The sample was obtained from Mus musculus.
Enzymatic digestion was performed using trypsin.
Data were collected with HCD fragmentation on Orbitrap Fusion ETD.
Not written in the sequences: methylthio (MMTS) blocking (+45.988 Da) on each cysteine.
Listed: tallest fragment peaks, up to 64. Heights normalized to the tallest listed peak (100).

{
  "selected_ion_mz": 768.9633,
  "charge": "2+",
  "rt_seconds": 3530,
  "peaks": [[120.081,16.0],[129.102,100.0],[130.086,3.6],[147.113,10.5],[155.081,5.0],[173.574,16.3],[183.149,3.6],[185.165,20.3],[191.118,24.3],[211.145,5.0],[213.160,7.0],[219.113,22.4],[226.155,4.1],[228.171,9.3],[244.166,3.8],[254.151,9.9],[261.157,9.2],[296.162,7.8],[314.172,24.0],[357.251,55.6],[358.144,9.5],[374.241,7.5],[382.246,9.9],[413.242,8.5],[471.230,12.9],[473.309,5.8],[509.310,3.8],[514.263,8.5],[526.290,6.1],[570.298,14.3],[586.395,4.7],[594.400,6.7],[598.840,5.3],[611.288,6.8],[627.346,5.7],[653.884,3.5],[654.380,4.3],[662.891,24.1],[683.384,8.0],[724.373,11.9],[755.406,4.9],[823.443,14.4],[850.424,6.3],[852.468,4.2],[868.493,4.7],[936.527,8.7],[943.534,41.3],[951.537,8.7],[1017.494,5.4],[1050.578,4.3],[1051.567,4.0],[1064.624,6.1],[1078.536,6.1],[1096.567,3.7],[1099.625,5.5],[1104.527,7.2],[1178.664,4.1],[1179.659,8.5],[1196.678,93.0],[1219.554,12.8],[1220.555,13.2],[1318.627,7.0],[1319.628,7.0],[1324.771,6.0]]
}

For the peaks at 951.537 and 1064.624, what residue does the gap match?
Delta = 113.087; match: leucine or isoleucine (L/I) (residue mass 113.084).

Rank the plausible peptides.
1. IVKPGVPMEIVLNK | high

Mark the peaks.
129.102  y1-H2O
130.086  y1-NH3
147.113  y1
185.165  a2
213.160  b2
254.151  internal PGV
261.157  y2
358.144  internal PME
374.241  y3
382.246  internal VKPG
471.230  internal PMEI
473.309  y4
570.298  internal PMEIV
586.395  y5
594.400  b6
598.840  y11²⁺
611.288  internal PGVPME
653.884  y12-H2O²⁺
654.380  y12-NH3²⁺
662.891  y12²⁺
683.384  internal PMEIVL
943.534  y8
951.537  b9
1064.624  b10
1099.625  y10
1178.664  y11-H2O
1179.659  y11-NH3
1196.678  y11
1324.771  y12

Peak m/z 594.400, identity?
m/z 594.400 = b6; the first 6 residues (IVKPGV), charge 1+.

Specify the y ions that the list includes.
y1, y2, y3, y4, y5, y8, y10, y11 and y12.